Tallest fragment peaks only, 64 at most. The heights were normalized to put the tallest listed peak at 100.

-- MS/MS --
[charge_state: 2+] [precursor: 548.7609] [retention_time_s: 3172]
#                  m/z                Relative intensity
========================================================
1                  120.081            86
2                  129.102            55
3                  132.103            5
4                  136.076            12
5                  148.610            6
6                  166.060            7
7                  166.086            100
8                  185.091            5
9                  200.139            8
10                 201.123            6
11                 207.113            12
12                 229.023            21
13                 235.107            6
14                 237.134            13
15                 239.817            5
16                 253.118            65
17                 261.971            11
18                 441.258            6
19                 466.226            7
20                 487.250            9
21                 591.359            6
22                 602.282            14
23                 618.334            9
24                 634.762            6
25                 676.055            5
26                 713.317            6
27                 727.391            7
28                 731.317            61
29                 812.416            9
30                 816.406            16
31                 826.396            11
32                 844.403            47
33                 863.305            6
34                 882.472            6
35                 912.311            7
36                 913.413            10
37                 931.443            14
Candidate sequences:
1. KATADDELSF	0.65
2. KDKDDELSF	0.30
Ions assigned for the leading candidate:
y(1): 166.086
y(2): 253.118
b(2): 200.139
b(5): 487.250
b(6): 602.282
b(7): 731.317
b(8): 844.403
b(9): 931.443
b(9)++: 466.226
y(2)-H2O: 235.107
b(8)-H2O: 826.396
a(8): 816.406
int(LS): 201.123
F immonium: 120.081

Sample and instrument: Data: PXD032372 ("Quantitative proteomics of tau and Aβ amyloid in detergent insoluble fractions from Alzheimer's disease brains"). Sample organism: Homo sapiens. Experimental condition: material: frontal cortex; clinical group: Alzheimer's disease. Protease: Lys-N. Spectra from Orbitrap Eclipse, fragmentation method HCD.